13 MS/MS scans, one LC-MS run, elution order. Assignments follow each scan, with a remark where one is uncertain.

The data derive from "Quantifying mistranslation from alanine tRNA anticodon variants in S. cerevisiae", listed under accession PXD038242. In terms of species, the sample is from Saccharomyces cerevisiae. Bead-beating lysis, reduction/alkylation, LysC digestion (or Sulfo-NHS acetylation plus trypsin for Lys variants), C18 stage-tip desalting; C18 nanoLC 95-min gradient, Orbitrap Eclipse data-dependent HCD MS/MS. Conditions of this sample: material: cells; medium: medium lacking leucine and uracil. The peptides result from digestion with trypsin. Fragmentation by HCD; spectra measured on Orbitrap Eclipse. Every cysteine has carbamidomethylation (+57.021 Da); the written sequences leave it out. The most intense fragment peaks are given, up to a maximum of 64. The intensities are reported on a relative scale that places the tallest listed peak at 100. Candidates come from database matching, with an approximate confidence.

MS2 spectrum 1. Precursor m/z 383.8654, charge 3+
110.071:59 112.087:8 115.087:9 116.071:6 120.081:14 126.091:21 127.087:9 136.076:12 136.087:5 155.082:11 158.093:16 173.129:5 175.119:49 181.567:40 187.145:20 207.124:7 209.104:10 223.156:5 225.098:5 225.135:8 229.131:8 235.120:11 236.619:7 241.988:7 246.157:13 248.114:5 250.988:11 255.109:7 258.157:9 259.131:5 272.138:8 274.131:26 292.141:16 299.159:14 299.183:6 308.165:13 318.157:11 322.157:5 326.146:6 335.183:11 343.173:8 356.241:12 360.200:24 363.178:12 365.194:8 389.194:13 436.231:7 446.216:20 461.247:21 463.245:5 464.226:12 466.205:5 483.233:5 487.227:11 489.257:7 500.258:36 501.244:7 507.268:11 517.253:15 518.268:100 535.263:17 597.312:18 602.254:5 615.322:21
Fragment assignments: 175.12 y1 +R, 246.16 y2 +A, 360.20 y3 +N, 461.25 y4 +T, 518.27 y5 +G, 615.32 y6 +P, 308.17 y6++, 155.08 b2 +GP, 292.14 b3 +H, 363.18 b4 +A, 464.23 b5 +T, 535.26 b6 +A, 158.09 y1-NH3, 229.13 y2-NH3, 343.17 y3-NH3, 500.26 y5-H2O, 501.24 y5-NH3, 597.31 y6-H2O, 299.16 y6-H2O++, 274.13 b3-H2O, 446.22 b5-H2O, 517.25 b6-H2O, 259.13 b6-H2O++, 127.09 a2, 335.18 a4, 436.23 a5, 507.27 a6, 207.12 internal-PH-CO, 209.10 internal-HA, 235.12 internal-PH, 110.07 immonium H, 112.09 immonium R-NH3
Interpretation: GPHATAPGTNAR
Confidence: 0.99
Monoisotopic mass: 1148.5687 Da
Precursor error: +5.0 ppm
Explained intensity: 67%
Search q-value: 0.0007
Protein match: 3-hydroxy-3-methylglutaryl-coenzyme A reductase 1 (HMG1, P12683)
Organism: Saccharomyces cerevisiae
Residues whose order the peaks leave open: G1-P2

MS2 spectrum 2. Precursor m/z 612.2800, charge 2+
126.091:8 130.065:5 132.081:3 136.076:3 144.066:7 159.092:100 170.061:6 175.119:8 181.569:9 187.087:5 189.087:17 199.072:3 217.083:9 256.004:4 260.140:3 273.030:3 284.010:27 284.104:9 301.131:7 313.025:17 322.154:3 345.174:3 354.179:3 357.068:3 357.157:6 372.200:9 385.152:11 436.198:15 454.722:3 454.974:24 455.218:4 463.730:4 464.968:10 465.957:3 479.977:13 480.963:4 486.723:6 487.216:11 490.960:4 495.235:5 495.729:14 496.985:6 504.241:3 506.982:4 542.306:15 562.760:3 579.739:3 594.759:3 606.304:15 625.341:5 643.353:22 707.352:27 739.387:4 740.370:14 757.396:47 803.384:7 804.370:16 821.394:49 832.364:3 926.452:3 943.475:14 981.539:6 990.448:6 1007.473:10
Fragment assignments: 175.12 y1 +R, 322.15 y2 +M[Oxidation], 436.20 y3 +N, 606.30 y4 +K[Acetyl], 707.35 y5 +T, 354.18 y5++, 821.39 y6 +N, 1007.47 y7 +W, 504.24 y7++, 217.08 b2 +DT, 372.20 y3-CH4SO, 542.31 y4-CH4SO, 643.35 y5-CH4SO, 345.17 y5-H2O++, 757.40 y6-CH4SO, 803.38 y6-H2O, 804.37 y6-NH3, 943.48 y7-CH4SO, 990.45 y7-NH3, 495.24 y7-H2O++, 495.73 y7-NH3++, 199.07 b2-H2O, 385.15 b3-H2O, 189.09 a2, 301.13 internal-WN, 126.09 immonium K(ac)-NH3, 159.09 immonium W
Interpretation: DTWNTK[Acetyl]NM[Oxidation]R
Confidence: 0.99
Monoisotopic mass: 1222.5401 Da
Precursor error: +4.4 ppm
Explained intensity: 64%
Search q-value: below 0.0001
Residues whose order the peaks leave open: D1-T2

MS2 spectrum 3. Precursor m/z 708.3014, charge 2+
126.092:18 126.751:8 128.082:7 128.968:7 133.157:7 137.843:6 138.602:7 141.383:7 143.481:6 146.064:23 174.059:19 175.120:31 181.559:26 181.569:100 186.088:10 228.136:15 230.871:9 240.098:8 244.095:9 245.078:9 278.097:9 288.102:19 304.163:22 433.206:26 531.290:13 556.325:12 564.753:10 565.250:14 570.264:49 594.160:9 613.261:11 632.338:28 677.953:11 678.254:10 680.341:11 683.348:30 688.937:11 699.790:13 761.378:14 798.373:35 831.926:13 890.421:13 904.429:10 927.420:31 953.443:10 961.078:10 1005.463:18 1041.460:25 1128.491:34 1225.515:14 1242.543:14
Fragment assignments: 175.12 y1 +R, 304.16 y2 +E, 433.21 y3 +E, 570.26 y4 +H, 683.35 y5 +I, 798.37 y6 +D, 927.42 y7 +E, 1041.46 y8 +N, 1128.49 y9 +S, 564.75 y9++, 1242.54 y10 +N, 174.06 b1 +[Acetyl]-M, 288.10 b2 +N, 1225.52 y10-NH3, 613.26 y10-NH3++, 146.06 a1, 699.79 parent-NH3++, 244.10 internal-NE, 245.08 internal-ED
Interpretation: [Acetyl]-MNSNEDIHEER
Confidence: 0.99
Monoisotopic mass: 1414.5783 Da
Precursor error: +7.0 ppm
Explained intensity: 48%
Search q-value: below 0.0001
Protein match: Probable GTPase-activating protein GYL1 (GYL1, Q04322)
Organism: Saccharomyces cerevisiae
Residues whose order the peaks leave open: none

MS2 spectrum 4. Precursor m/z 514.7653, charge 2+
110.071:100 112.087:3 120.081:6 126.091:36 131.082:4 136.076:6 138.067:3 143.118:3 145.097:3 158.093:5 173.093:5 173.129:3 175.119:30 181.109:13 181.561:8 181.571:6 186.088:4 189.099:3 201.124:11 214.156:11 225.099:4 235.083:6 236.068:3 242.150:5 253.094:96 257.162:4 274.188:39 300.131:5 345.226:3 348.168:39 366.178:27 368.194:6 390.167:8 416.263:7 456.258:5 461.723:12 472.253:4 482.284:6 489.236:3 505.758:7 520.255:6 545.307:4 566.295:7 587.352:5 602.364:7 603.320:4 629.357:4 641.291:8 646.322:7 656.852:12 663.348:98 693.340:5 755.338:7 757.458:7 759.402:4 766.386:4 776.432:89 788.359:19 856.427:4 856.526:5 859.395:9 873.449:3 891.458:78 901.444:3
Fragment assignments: 175.12 y1 +R, 274.19 y2 +V, 566.30 y4 +YE, 663.35 y5 +P, 776.43 y6 +L, 891.46 y7 +D, 253.09 b2 +HD, 366.18 b3 +L, 755.34 b6 +PYE, 158.09 y1-NH3, 257.16 y2-NH3, 646.32 y5-NH3, 759.40 y6-NH3, 873.45 y7-H2O, 235.08 b2-H2O, 348.17 b3-H2O, 225.10 a2, 505.76 parent-H2O++, 390.17 internal-PYE, 489.24 internal-DLPY, 110.07 immonium H, 112.09 immonium R-NH3, 136.08 immonium Y
Interpretation: HDLPYEVR
Confidence: 0.99
Monoisotopic mass: 1027.5087 Da
Precursor error: +7.1 ppm
Explained intensity: 71%
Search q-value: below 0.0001
Protein match: Vitamin H transporter (VHT1, P53241)
Organism: Saccharomyces cerevisiae
Residues whose order the peaks leave open: Y5-E6

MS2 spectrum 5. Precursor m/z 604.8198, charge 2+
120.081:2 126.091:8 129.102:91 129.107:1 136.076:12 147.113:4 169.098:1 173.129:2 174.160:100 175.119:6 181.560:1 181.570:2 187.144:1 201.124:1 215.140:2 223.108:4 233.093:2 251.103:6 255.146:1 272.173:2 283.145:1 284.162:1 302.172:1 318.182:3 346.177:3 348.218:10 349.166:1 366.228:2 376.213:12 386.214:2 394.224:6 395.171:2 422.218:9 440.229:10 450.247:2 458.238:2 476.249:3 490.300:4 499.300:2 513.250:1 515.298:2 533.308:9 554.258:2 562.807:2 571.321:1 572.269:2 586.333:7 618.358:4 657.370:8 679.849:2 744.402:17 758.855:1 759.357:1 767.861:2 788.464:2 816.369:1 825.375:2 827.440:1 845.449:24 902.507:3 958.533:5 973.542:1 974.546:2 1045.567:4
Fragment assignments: 175.12 y1 +R, 272.17 y2 +P, 386.21 y3 +N, 499.30 y4 +L, 586.33 y5 +S, 657.37 y6 +A, 744.40 y7 +S, 845.45 y8 +T, 958.53 y9 +I, 1045.57 y10 +S, 251.10 b2 +YS, 255.15 y2-NH3, 827.44 y8-H2O, 233.09 b2-H2O, 346.18 b3-H2O, 223.11 a2, 284.16 internal-SIT-H2O, 302.17 internal-SIT, 136.08 immonium Y
Interpretation: YSITSASLNPR
Confidence: 0.99
Monoisotopic mass: 1207.6197 Da
Precursor error: +4.4 ppm
Explained intensity: 25%
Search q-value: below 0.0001
Protein match: Triacylglycerol lipase 4 (TGL4, P36165)
Organism: Saccharomyces cerevisiae
Residues whose order the peaks leave open: none

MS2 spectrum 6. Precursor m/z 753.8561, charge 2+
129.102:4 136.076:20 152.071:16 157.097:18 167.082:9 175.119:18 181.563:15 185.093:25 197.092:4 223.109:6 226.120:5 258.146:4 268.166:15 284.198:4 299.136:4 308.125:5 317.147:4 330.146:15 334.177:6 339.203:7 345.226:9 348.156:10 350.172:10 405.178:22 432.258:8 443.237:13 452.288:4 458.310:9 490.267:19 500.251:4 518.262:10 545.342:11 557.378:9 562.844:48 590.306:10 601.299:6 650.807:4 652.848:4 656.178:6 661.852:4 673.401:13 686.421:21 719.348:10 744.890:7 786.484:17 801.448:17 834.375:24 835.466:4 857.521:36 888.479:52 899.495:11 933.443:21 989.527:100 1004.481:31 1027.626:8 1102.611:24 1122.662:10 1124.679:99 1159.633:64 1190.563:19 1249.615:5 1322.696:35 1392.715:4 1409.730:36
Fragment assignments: 175.12 y1 +R, 443.24 y4 +PNG, 590.31 y5 +F, 719.35 y6 +E, 834.38 y7 +D, 933.44 y8 +V, 1004.48 y9 +A, 1190.56 y10 +W, 317.15 b3 +TSQ, 650.81 y11-H2O++, 299.14 b3-H2O
Interpretation: TSQWAVDEFPNGR
Confidence: 0.90
Monoisotopic mass: 1505.6899 Da
Precursor error: +5.1 ppm
Explained intensity: 15%
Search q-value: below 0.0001
Protein match: Methylenetetrahydrofolate reductase 2 (MET13, P53128)
Organism: Saccharomyces cerevisiae
Residues whose order the peaks leave open: T1-Q3, P10-G12

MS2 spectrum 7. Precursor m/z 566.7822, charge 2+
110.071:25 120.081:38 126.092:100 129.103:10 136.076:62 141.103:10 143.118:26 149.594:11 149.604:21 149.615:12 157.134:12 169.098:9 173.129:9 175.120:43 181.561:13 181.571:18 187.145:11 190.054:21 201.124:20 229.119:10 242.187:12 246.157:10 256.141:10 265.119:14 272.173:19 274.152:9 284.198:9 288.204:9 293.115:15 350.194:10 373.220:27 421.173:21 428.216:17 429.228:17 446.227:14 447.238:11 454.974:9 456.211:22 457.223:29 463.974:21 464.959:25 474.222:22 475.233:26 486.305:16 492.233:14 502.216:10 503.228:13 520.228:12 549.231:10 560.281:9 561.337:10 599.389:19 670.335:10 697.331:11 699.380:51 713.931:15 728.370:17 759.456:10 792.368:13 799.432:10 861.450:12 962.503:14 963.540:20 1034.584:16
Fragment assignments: 175.12 y1 +R, 699.38 y5, 350.19 y5++, 190.05 b1 +[Acetyl]-M[Oxidation], 126.09 immonium K(ac)-NH3, 143.12 immonium K(ac)
Interpretation: [Acetyl]-M[Oxidation]LMPK[Acetyl]QER
Confidence: 0.75
Not ruled out: [Acetyl]-MLM[Oxidation]PK[Acetyl]QER [0.15]
These differ only in where the modification sits.
Protein match: Small ribosomal subunit protein eS10B (RPS10B, P46784)
Organism: Saccharomyces cerevisiae

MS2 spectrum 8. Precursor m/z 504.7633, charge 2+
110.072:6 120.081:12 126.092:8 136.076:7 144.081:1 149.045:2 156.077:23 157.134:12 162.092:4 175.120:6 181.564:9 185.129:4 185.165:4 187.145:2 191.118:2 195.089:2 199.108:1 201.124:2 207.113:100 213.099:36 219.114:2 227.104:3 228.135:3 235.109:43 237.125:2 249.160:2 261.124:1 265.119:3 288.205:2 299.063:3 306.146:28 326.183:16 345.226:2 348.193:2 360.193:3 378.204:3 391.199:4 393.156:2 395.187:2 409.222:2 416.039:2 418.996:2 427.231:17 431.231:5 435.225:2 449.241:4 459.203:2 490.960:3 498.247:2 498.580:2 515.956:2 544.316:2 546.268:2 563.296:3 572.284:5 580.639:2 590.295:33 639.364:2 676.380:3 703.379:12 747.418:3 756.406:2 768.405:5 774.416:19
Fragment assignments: 156.08 y1 +H, 213.10 y2 +G, 326.18 y3 +L, 427.23 y4 +T, 590.30 y5 +Y, 703.38 y6 +I, 774.42 y7 +A, 235.11 b2 +SF, 306.15 b3 +A, 195.09 y2-H2O, 409.22 y4-H2O, 572.28 y5-H2O, 756.41 y7-H2O, 207.11 a2, 157.13 internal-AI-CO, 185.13 internal-AI, 191.12 internal-FA-CO, 219.11 internal-FA, 237.13 internal-YT-CO, 265.12 internal-YT, 348.19 internal-AIY, 360.19 internal-IYT-H2O, 378.20 internal-IYT, 435.23 internal-YTLG, 449.24 internal-AIYT, 110.07 immonium H, 120.08 immonium F, 136.08 immonium Y
Interpretation: SFAIYTLGH
Confidence: 0.99
Monoisotopic mass: 1007.5076 Da
Precursor error: +4.4 ppm
Explained intensity: 80%
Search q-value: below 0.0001
Protein match: DNA replication licensing factor MCM2 (MCM2, P29469)
Organism: Saccharomyces cerevisiae
Residues whose order the peaks leave open: S1-F2

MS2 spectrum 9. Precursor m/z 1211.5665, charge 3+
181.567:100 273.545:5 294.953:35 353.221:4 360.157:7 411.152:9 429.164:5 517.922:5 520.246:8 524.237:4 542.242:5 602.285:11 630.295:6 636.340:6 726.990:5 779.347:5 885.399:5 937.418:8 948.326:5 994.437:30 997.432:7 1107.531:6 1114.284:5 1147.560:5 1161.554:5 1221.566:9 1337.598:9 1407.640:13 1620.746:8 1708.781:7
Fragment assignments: 520.25 y5, 779.35 y7 +MQ, 937.42 y9 +GT, 994.44 y10 +G, 1107.53 y11 +I, 1221.57 y12 +N, 1407.64 y14 +AD, 1620.75 y17 +GGV, 630.30 y6-H2O, 602.29 y12-H2O++, 429.16 b4-H2O, 542.24 b5-H2O, 353.22 internal-APLA, 360.16 internal-PDF
Interpretation: EDTTIEPDFIEPDAPLAASGGVADNIGGTMQNSGSR
Confidence: 0.90
Monoisotopic mass: 3631.6584 Da
Precursor error: +5.3 ppm
Explained intensity: 37%
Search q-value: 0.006
Protein match: Protein YIP4 (YIP4, P53093)
Organism: Saccharomyces cerevisiae
Residues whose order the peaks leave open: E1-S19, G20-V22, A23-D24, G28-T29, M30-Q31, N32-R36

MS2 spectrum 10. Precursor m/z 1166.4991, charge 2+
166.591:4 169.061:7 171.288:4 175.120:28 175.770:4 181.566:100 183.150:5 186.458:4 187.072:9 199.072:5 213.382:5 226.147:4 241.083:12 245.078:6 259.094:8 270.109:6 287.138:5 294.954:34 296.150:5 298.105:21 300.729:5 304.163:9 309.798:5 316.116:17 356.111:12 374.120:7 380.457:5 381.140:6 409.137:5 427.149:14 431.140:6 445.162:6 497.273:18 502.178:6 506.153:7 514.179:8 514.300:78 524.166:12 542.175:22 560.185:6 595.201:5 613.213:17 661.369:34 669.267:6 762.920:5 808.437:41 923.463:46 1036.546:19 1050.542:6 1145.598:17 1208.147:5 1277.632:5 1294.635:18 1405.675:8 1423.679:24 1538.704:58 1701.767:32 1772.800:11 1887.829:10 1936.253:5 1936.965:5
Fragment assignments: 175.12 y1 +R, 304.16 y2 +E, 514.30 y4 +PI, 661.37 y5 +F, 808.44 y6 +F, 923.46 y7 +D, 1036.55 y8 +I, 1294.64 y10 +EE, 1423.68 y11 +E, 1538.70 y12 +D, 1701.77 y13 +Y, 1772.80 y14 +A, 1887.83 y15 +D, 187.07 b2 +EG, 316.12 b3 +E, 445.16 b4 +E, 560.19 b5 +D, 287.14 y2-NH3, 497.27 y4-NH3, 1405.68 y11-H2O, 169.06 b2-H2O, 298.11 b3-H2O, 427.15 b4-H2O, 542.18 b5-H2O, 613.21 b6-H2O, 241.08 internal-EE-H2O, 245.08 internal-ED, 259.09 internal-EE, 356.11 internal-EED-H2O, 374.12 internal-EED, 431.14 internal-GEED
Interpretation: EGEEDAYDEEEIDFFPIER
Confidence: 0.99
Monoisotopic mass: 2330.9703 Da
Precursor error: +5.7 ppm
Explained intensity: 67%
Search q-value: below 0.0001
Protein match: Mitochondrial fusion and transport protein UGO1 (UGO1, Q03327)
Organism: Saccharomyces cerevisiae
Residues whose order the peaks leave open: E1-G2, P16-I17

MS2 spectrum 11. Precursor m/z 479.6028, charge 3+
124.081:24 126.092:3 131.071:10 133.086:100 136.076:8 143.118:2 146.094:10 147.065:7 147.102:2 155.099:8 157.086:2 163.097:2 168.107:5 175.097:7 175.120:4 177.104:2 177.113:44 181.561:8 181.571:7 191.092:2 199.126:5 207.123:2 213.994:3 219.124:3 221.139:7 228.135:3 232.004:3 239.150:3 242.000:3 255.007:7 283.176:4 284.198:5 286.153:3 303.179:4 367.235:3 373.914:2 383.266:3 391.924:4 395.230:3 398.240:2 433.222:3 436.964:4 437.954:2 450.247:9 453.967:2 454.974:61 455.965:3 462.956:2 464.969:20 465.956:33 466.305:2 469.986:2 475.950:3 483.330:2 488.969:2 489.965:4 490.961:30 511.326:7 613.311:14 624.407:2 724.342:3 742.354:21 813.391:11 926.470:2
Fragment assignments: 175.12 y1 +R, 303.18 y2 +Q, 450.25 y3 +F, 613.31 y4 +Y, 742.35 y5 +E, 813.39 y6 +A, 926.47 y7 +I, 284.20 b3 +LGI, 383.27 b4 +V, 511.33 b5 +Q, 624.41 b6 +I, 286.15 y2-NH3, 433.22 y3-NH3, 724.34 y5-H2O, 143.12 a2, 483.33 a5, 136.08 immonium Y
Interpretation: LGIVQIAEYFQR
Confidence: 0.99
Monoisotopic mass: 1435.7823 Da
Precursor error: +2.9 ppm
Explained intensity: 18%
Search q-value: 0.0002
Protein match: Protein MSN5 (MSN5, P52918)
Organism: Saccharomyces cerevisiae
Residues whose order the peaks leave open: L1-I3

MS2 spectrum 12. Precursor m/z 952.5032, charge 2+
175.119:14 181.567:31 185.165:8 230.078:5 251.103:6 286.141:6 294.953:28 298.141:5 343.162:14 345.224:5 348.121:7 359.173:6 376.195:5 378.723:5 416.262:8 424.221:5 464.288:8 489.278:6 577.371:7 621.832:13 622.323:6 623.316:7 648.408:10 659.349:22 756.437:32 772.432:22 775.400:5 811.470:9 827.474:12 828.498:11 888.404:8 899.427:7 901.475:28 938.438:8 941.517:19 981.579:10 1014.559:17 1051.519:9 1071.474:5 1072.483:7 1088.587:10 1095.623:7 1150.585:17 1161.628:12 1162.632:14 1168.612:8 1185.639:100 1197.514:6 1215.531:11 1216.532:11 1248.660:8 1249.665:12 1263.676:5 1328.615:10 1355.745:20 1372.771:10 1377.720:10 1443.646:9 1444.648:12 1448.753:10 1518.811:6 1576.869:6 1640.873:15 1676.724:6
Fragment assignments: 175.12 y1 +R, 938.44 y8, 1051.52 y9 +L, 1150.59 y10 +V, 1263.68 y11 +I, 1377.72 y12 +N, 1448.75 y13 +A, 230.08 b2 +ND, 343.16 b3 +L, 623.32 b6-H2O
Interpretation: NDLLANIVLNSTAFENR
Confidence: 0.90
Monoisotopic mass: 1902.9799 Da
Precursor error: +6.3 ppm
Explained intensity: 13%
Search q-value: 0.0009
Protein match: Calcium-transporting ATPase 2 (PMC1, P38929)
Organism: Saccharomyces cerevisiae
Residues whose order the peaks leave open: N1-D2, N10-N16

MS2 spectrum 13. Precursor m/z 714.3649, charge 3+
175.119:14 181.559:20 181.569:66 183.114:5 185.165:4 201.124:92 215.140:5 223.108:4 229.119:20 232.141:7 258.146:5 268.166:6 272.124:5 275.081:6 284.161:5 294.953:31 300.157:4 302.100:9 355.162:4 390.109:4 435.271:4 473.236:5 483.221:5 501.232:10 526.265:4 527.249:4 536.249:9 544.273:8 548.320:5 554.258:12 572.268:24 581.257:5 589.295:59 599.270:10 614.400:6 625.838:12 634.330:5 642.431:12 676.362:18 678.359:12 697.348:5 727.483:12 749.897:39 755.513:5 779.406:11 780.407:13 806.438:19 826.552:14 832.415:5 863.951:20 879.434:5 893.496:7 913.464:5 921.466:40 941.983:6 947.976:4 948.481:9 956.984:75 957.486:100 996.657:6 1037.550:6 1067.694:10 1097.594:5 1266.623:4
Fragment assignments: 175.12 y1 +R, 548.32 y4 +PYI, 625.84 y10++, 676.36 y11++ +T, 749.90 y12++ +F, 806.44 y13++ +L, 863.95 y14++ +D, 921.47 y15++ +D, 956.98 y16++ +A, 229.12 b2 +DI, 300.16 b3 +A, 947.98 y16-H2O++, 201.12 a2, 302.10 internal-ADD, 948.48 y16-H2O++ isotope, 957.49 y16++ isotope
Interpretation: DIADDLFTMLNSTRPYIR
Confidence: 0.99
Monoisotopic mass: 2140.0623 Da
Precursor error: +4.9 ppm
Explained intensity: 49%
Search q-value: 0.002
Protein match: AP-3 complex subunit delta (APL5, Q08951)
Organism: Saccharomyces cerevisiae
Residues whose order the peaks leave open: D1-I2, M9-R14, P15-I17